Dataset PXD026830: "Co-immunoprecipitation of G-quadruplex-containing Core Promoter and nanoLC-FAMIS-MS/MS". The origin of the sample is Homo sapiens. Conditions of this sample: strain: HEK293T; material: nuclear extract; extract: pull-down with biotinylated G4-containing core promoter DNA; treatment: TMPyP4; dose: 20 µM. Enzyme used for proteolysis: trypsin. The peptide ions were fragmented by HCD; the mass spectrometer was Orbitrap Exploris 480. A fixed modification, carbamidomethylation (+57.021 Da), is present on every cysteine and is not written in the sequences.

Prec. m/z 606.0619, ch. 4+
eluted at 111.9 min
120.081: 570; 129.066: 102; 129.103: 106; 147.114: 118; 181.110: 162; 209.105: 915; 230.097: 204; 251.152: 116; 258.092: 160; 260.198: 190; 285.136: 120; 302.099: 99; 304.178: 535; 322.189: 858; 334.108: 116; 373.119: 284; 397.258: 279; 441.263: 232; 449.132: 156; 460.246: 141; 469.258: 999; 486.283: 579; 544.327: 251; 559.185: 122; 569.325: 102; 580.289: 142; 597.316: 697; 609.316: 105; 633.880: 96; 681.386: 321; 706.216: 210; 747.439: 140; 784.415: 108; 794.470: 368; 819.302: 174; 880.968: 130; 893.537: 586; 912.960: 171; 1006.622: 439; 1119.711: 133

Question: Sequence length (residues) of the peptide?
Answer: 20 residues in total.

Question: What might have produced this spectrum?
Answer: HALFQPCDGEM(+15.99)IIVLHFHLK
Posterior probability: 99%
Lower-ranked matches: none

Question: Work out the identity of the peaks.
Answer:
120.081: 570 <F immonium>; 129.066: 102 <unknown>; 129.103: 106 <y1-H2O>; 147.114: 118 <y1>; 181.110: 162 <a2>; 209.105: 915 <b2>; 230.097: 204 <internal PC-CO>; 251.152: 116 <internal LH>; 258.092: 160 <internal PC>; 260.198: 190 <y2>; 285.136: 120 <internal HF>; 302.099: 99 <internal DGE>; 304.178: 535 <b3-H2O>; 322.189: 858 <b3>; 334.108: 116 <internal GEM(+15.99)>; 373.119: 284 <internal PCD>; 397.258: 279 <y3>; 441.263: 232 <a4>; 449.132: 156 <internal DGEM(+15.99)>; 460.246: 141 <unknown>; 469.258: 999 <b4>; 486.283: 579 <unknown>; 544.327: 251 <y4>; 559.185: 122 <internal PCDGE>; 569.325: 102 <a5>; 580.289: 142 <b5-NH3>; 597.316: 697 <b5>; 609.316: 105 <unknown>; 633.880: 96 <y10^2>; 681.386: 321 <y5>; 706.216: 210 <internal PCDGEM(+15.99)>; 747.439: 140 <unknown>; 784.415: 108 <y13^2>; 794.470: 368 <y6>; 819.302: 174 <unknown>; 880.968: 130 <y15-CH4SO^2>; 893.537: 586 <y7>; 912.960: 171 <y15^2>; 1006.622: 439 <y8>; 1119.711: 133 <y9>